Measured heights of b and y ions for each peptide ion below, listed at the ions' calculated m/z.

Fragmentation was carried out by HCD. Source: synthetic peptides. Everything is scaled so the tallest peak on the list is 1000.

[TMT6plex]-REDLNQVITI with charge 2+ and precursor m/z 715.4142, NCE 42
- 132.102|50 <y1>
- 233.150|140 <y2>
- 386.271|30 <b1>
- 429.238|270 <b5^2+>
- 493.267|1000 <b6^2+>
- 515.314|10 <b2>
- 542.801|160 <b7^2+>
- 599.343|30 <b8^2+>
- 630.341|100 <b3>
- 743.425|30 <b4>
- 857.468|160 <b5>
- 985.526|210 <b6>
- 1084.595|50 <b7>

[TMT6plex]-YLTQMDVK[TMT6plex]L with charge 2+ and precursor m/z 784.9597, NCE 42
- 393.234|1000 <b1>
- 489.360|440 <y2>
- 506.318|490 <b2>
- 588.428|530 <y3>
- 607.365|290 <b3>
- 703.455|170 <y4>
- 719.412|40 <b8^2+>
- 735.424|270 <b4>
- 834.496|160 <y5>
- 866.464|90 <b5>
- 962.554|80 <y6>
- 981.491|570 <b6>
- 1063.602|190 <y7>
- 1080.560|110 <b7>
- 1176.686|70 <y8>

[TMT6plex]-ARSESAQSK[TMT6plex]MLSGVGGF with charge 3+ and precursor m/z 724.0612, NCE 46
- 166.086|1000 <y1>
- 223.108|280 <y2>
- 229.158|70 <b2^2+>
- 280.129|60 <y3>
- 301.207|90 <b1>
- 337.195|80 <b4^2+>
- 380.711|50 <b5^2+>
- 416.230|30 <b6^2+>
- 457.308|60 <b2>
- 480.259|80 <b7^2+>
- 523.775|40 <b8^2+>
- 544.340|20 <b3>
- 673.383|60 <b4>
- 702.404|130 <b9^2+>
- 760.415|40 <b5>
- 767.924|50 <b10^2+>
- 824.466|30 <b11^2+>
- 831.452|60 <b6>
- 959.511|30 <b7>
- 1046.543|100 <b8>

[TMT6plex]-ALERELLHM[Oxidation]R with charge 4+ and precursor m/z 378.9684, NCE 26
- 175.119|85 <y1>
- 230.110|85 <y3^2+>
- 301.207|134 <b1>
- 322.154|134 <y2>
- 324.180|24 <y7^3+>
- 350.221|73 <b4^2+>
- 397.906|122 <b8^3+>
- 414.291|85 <b2>
- 414.742|476 <b5^2+>
- 459.213|134 <y3>
- 471.285|841 <b6^2+>
- 527.827|1000 <b7^2+>
- 543.334|61 <b3>
- 572.297|12 <y4>
- 596.356|49 <b8^2+>
- 606.830|24 <y9^2+>
- 941.562|24 <b6>

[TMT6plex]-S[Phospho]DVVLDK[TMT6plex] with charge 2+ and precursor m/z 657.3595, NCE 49
- 376.276|1000 <y1>
- 397.169|70 <b1>
- 491.303|220 <y2>
- 512.195|130 <b2>
- 604.387|190 <y3>
- 611.264|40 <b3>
- 703.455|90 <y4>
- 710.332|20 <b4>
- 802.524|40 <y5>
- 917.551|10 <y6>

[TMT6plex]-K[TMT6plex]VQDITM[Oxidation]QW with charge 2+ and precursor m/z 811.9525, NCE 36
- 205.097|50 <y1>
- 333.156|40 <y2>
- 465.295|1000 <b4^2+>
- 521.837|200 <b5^2+>
- 572.361|320 <b6^2+>
- 587.428|180 <b1>
- 645.878|60 <b7^2+>
- 686.497|60 <b2>
- 709.908|30 <b8^2+>
- 814.555|60 <b3>
- 929.582|540 <b4>
- 1042.666|150 <b5>
- 1143.714|140 <b6>

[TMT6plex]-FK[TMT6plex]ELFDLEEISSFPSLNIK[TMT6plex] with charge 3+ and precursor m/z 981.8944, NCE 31
- 376.276|180 <y1>
- 432.273|30 <b3^2+>
- 450.789|230 <y6^2+>
- 488.815|30 <b4^2+>
- 489.360|70 <y2>
- 524.324|80 <y7^2+>
- 562.349|50 <b5^2+>
- 603.403|150 <y3>
- 619.863|300 <b6^2+>
- 676.405|90 <b7^2+>
- 716.487|60 <y4>
- 740.926|260 <b8^2+>
- 803.519|100 <y5>
- 805.448|870 <b9^2+>
- 861.990|450 <b10^2+>
- 863.539|20 <b3>
- 900.572|1000 <y6>
- 905.506|310 <b11^2+>
- 949.022|100 <b12^2+>
- 1022.556|60 <b13^2+>
- 1047.640|140 <y7>
- 1123.692|20 <b5>
- 1134.672|130 <y8>
- 1221.704|270 <y9>
- 1238.719|40 <b6>
- 1334.788|40 <y10>
- 1351.803|30 <b7>
- 1463.831|20 <y11>
- 1480.845|20 <b8>
- 1609.888|30 <b9>
- 1722.972|30 <b10>
- 1810.004|20 <b11>

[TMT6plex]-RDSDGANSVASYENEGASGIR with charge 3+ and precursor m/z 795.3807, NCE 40
- 175.119|420 <y1>
- 193.639|30 <b1^2+>
- 251.153|130 <b2^2+>
- 288.203|40 <y2>
- 294.669|40 <b3^2+>
- 345.224|70 <y3>
- 352.182|620 <b4^2+>
- 380.693|140 <b5^2+>
- 386.271|80 <b1>
- 416.212|170 <b6^2+>
- 432.257|120 <y4>
- 473.233|930 <b7^2+>
- 501.298|90 <b2>
- 516.749|1000 <b8^2+>
- 560.315|590 <y6>
- 566.283|280 <b9^2+>
- 588.330|40 <b3>
- 601.802|260 <b10^2+>
- 645.318|90 <b11^2+>
- 689.358|170 <y7>
- 703.357|400 <b4>
- 760.379|100 <b5>
- 791.371|20 <b13^2+>
- 803.401|590 <y8>
- 831.416|160 <b6>
- 848.392|30 <b14^2+>
- 932.443|370 <y9>
- 945.459|220 <b7>
- 1032.491|230 <b8>
- 1095.506|220 <y10>
- 1131.559|40 <b9>
- 1182.539|370 <y11>
- 1202.596|30 <b10>
- 1253.576|440 <y12>
- 1289.628|40 <b11>
- 1352.644|40 <y13>
- 1439.676|30 <y14>

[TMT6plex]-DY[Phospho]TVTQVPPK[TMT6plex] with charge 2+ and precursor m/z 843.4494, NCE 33
- 345.197|60 <b1>
- 376.276|260 <y1>
- 473.328|130 <y2>
- 570.381|1000 <y3>
- 588.227|30 <b2>
- 669.450|90 <y4>
- 689.274|40 <b3>
- 788.343|90 <b4>
- 797.508|20 <y5>
- 889.391|40 <b5>
- 898.556|50 <y6>
- 997.624|10 <y7>
- 1017.449|170 <b6>
- 1116.518|370 <b7>

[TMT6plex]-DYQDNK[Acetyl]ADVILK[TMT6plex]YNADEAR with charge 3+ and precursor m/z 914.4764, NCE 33
- 175.119|370 <y1>
- 246.156|930 <y2>
- 345.197|470 <b1>
- 375.199|1000 <y3>
- 490.226|80 <y4>
- 508.260|180 <b2>
- 518.251|540 <b6^2+>
- 553.769|60 <b7^2+>
- 561.263|100 <y5>
- 598.317|120 <y8^2+>
- 611.283|110 <b8^2+>
- 636.319|200 <b3>
- 654.859|180 <y9^2+>
- 660.817|20 <b9^2+>
- 675.306|150 <y6>
- 711.401|150 <y10^2+>
- 751.346|580 <b4>
- 760.935|890 <y11^2+>
- 818.449|100 <y12^2+>
- 838.369|290 <y7>
- 853.967|90 <y13^2+>
- 865.389|170 <b5>
- 939.020|70 <y14^2+>
- 952.530|260 <b12^2+>
- 996.042|320 <y15^2+>
- 1034.062|70 <b13^2+>
- 1035.495|110 <b6>
- 1053.555|70 <y16^2+>
- 1091.083|50 <b14^2+>
- 1106.532|70 <b7>
- 1117.584|50 <y17^2+>
- 1126.602|30 <b15^2+>
- 1184.115|330 <b16^2+>
- 1195.627|120 <y8>
- 1199.116|100 <y18^2+>
- 1221.558|340 <b8>
- 1248.637|180 <b17^2+>
- 1284.155|110 <b18^2+>
- 1308.711|140 <y9>
- 1320.627|80 <b9>
- 1421.795|60 <y10>
- 1433.711|50 <b10>
- 1546.795|20 <b11>
- 1635.890|20 <y12>

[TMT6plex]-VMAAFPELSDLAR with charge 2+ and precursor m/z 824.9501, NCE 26
- 175.119|333 <y1>
- 329.239|833 <b1>
- 359.240|889 <y3>
- 460.279|444 <b2>
- 531.316|389 <b3>
- 602.353|556 <b4>
- 674.383|278 <y6>
- 749.422|1000 <b5>
- 803.426|111 <y7>
- 900.479|722 <y8>
- 975.517|278 <b7>
- 1047.547|389 <y9>
- 1088.601|111 <b8>
- 1118.584|389 <y10>
- 1189.621|389 <y11>
- 1290.660|611 <b10>
- 1320.662|778 <y12>
- 1403.744|56 <b11>